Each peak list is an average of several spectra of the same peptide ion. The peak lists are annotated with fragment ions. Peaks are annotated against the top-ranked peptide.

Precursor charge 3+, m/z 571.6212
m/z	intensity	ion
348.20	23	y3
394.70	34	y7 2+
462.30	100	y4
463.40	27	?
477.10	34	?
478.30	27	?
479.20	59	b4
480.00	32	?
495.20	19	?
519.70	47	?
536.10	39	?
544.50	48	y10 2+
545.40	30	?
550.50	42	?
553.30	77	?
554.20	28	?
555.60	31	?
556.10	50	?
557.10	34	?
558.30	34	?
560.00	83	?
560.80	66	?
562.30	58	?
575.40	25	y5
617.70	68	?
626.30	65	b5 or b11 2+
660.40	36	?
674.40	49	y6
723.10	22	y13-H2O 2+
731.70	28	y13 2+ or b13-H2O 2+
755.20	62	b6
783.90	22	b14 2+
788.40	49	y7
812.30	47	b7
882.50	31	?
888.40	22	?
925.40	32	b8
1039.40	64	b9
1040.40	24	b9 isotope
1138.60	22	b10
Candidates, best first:
1. YSEVFEGLNVLNNSK (99%)
Formula: C76H117N19O26
Calculated mass: 1711.8417 Da
Intensity explained: 46%
Order not fixed by the main ion series: Y1-V4, N13-S14

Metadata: Derived from Schizosaccharomyces pombe. Fragmented using CID. MS2 resolution: low (0.5 m/z tolerance).